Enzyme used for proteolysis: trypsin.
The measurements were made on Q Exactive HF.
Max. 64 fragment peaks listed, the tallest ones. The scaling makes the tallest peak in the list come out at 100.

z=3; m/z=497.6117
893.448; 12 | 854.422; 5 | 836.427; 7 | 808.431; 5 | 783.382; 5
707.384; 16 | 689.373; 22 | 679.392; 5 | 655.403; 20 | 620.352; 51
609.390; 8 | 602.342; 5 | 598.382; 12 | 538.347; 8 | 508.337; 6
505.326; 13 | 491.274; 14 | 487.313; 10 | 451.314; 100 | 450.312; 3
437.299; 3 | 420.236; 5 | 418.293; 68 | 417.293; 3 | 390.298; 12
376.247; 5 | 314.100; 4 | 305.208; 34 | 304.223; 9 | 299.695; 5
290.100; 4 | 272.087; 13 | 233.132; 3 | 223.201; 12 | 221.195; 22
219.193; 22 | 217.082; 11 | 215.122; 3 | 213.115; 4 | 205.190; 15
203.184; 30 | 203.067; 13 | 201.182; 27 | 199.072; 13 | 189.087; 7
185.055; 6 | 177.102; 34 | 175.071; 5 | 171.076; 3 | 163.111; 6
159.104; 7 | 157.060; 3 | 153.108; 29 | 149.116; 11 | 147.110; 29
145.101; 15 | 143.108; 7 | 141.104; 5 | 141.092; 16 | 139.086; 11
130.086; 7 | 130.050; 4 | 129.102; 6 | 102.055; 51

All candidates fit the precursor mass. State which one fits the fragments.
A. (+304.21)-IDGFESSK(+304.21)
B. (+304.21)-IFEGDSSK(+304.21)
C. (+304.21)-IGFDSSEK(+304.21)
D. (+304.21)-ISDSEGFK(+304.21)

D, namely (+304.21)-ISDSEGFK(+304.21). The number of matched b and y ions is 3 for A, 3 for B, 2 for C and 10 for D.

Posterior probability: 99%
Ion assignments: y(1)+ (451.314), b(1)+ (418.293), b(3)+ (620.352), imm E (102.055), cleaved tag (305.208), b(4)-H2O+ (689.373), y(3)+ (655.403), b(4)+ (707.384), b(2)+ (505.326), b(6)+ (893.448), y(2)+ (598.382), a(1)+ (390.298), b(2)-H2O+ (487.313), b(5)+ (836.427), a(5)+ (808.431), b(3)-H2O+ (602.342), a(4)+ (679.392), y(2)++ (299.695)